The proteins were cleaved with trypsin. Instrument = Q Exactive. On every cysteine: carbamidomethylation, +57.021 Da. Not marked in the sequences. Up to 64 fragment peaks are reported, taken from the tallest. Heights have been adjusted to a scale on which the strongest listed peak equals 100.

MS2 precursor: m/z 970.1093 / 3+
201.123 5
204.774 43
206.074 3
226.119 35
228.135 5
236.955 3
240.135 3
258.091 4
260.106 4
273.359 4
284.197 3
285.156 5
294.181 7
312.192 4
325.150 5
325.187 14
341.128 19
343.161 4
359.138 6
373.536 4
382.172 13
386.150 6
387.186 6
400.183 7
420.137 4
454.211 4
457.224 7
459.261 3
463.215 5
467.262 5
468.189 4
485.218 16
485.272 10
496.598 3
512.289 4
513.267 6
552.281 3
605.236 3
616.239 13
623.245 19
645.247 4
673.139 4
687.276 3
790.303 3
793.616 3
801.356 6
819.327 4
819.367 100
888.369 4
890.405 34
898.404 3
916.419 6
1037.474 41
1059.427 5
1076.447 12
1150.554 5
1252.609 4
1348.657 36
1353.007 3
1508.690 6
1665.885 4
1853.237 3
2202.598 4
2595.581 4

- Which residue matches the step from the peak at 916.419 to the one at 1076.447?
  Difference 160.028, in line with cysteine (C) with carbamidomethylation (residue mass 160.031).

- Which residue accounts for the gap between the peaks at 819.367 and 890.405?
  The two peaks differ by 71.038; this matches alanine (A), residue mass 71.037.

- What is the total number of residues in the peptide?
  It has 27 residues.

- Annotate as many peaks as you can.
  y5 at 463.215; y6 +C at 623.245; y8 +PV at 819.367; y9 +A at 890.405; y10 +F at 1037.474; y11 +I at 1150.554; y13 +PT at 1348.657; y14 +C at 1508.690; b3 +EVN at 343.161; b4 +G at 400.183; b5 +I at 513.267; b9 at 916.419; b10 +C at 1076.447; y6-H2O at 605.236; y8-H2O at 801.356; b3-H2O at 325.150; b4-H2O at 382.172; b6-H2O at 552.281; b9-H2O at 898.404; b10-NH3 at 1059.427; a2 at 201.123; a5 at 485.272; internal-PQ at 226.119; internal-QV at 228.135; internal-CP at 258.091; internal-CV at 260.106; internal-NGI at 285.156; internal-PTI-H2O at 294.181; internal-PTI at 312.192; internal-PQV at 325.187; internal-CPT-H2O at 341.128; internal-CPT at 359.138; internal-CPQ at 386.150; internal-CVC at 420.137; internal-PTIF at 459.261; internal-VCPQ at 485.218; internal-PVCGSD at 616.239

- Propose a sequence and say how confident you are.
  EVNGIGSCVCPQVCPTIFAPVCGSDGK
Reliability: 99%

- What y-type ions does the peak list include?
  y5, y6, y8, y9, y10, y11, y13 and y14.